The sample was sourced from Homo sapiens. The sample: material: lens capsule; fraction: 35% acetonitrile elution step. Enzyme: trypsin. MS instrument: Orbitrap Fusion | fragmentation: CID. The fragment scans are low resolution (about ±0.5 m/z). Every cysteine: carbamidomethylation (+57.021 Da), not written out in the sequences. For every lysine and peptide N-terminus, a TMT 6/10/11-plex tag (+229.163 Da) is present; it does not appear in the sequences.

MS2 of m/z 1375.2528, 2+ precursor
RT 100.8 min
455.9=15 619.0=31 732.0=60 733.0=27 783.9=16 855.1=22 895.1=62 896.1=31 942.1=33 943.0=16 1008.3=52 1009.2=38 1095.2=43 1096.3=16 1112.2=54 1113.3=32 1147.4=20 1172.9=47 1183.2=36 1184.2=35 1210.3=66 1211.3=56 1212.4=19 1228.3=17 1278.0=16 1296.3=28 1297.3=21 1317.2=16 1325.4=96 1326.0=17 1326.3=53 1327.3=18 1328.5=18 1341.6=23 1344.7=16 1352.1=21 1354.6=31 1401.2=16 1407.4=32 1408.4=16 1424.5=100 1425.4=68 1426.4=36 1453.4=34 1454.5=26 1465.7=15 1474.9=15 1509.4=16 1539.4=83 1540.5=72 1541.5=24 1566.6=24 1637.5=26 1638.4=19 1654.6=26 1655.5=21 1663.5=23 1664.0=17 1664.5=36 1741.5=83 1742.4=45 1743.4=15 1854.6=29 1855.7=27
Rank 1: LIYLYLSDN(deam)QLAGLSAAALEGAPR
Est. probability: 0.90
Alternatives: LIYLYLSDNQ(deam)LAGLSAAALEGAPR (confidence 0.05)
Localization is not certain.
Mods: deamidation on N9 | Chemical formula: C122[13C]4H202N29[15N]O38 | Theoretical neutral mass: 2748.4901 Da | Mass error: +0.3 ppm | Matched intensity: 67% | Species: Homo sapiens | Stretches of unproven order: L1-I2, L4-Y5, G13-L14, A17-R24
Peak identities (first sequence):
mz,ion
455.9,b2
619.0,b3
783.9,y8
855.1,y9
895.1,b5
896.1,b5 M+1
942.1,y10
943.0,y10 M+1
1008.3,b6
1009.2,b6 M+1
1095.2,b7
1096.3,b7 M+1
1112.2,y12
1113.3,y12 M+1
1147.4,y22(2+)
1183.2,y13
1210.3,b8
1211.3,b8 M+1
1296.3,y14
1297.3,y14 M+1
1325.4,b9
1424.5,y15
1425.4,y15 M+1
1453.4,b10
1454.5,b10 M+1
1539.4,y16
1540.5,y16 M+1
1566.6,b11
1637.5,b12 or y17-NH3
1654.6,y17
1655.5,y17 M+1
1741.5,y18
1742.4,y18 M+1
1854.6,y19
1855.7,y19 M+1